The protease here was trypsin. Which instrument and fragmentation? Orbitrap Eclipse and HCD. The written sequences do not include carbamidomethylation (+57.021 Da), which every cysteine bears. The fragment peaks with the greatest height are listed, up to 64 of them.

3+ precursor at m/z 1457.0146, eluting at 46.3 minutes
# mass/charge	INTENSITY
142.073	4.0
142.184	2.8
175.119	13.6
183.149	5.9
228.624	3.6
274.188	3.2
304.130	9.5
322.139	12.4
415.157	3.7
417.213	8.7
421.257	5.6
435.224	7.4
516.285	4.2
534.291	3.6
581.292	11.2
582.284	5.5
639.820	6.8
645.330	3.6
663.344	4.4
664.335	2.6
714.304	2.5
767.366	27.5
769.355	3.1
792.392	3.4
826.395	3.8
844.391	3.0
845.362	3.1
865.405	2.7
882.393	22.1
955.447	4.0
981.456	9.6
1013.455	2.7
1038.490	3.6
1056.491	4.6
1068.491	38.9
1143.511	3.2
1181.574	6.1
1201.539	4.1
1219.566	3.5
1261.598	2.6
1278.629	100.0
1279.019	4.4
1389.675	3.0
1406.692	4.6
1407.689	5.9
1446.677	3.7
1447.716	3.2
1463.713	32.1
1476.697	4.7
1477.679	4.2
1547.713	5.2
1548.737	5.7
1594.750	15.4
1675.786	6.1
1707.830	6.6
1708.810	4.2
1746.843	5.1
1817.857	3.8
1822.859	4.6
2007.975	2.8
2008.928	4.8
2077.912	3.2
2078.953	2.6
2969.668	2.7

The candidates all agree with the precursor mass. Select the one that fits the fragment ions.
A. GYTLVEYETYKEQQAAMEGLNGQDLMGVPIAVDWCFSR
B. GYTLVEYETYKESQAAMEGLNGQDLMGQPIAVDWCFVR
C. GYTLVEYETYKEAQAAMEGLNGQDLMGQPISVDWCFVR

C: GYTLVEYETYKEAQAAMEGLNGQDLMGQPISVDWCFVR. Matches (b and y ions) = 13 for A, 18 for B and 29 for C.

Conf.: 99%
Ions assigned: y1 (175.119), y2 (274.188), y3 (421.257), y4 (581.292), y5 (767.366), y6 (882.393), y7 (981.456), y8 (1068.491), y9 (1181.574), y10 (1278.629), y10^2 (639.820), y11 (1406.692), y12 (1463.713), y13 (1594.750), y14 (1707.830), y15 (1822.859), b3 (322.139), b4 (435.224), b5 (534.291), b6 (663.344), b7 (826.395), b8 (955.447), b9 (1056.491), b10 (1219.566), b12 (1476.697), b13 (1547.713), b14 (1675.786), b15 (1746.843), b16 (1817.857), y9-H2O^2 (582.284), y10-NH3 (1261.598), y11-NH3 (1389.675), y12-NH3 (1446.677), b3-H2O (304.130), b4-H2O (417.213), b5-H2O (516.285), b6-H2O (645.330), b9-H2O (1038.490), b10-H2O (1201.539), b15-NH3^2 (865.405), NGQD internal (415.157), y11 isotope (1407.689)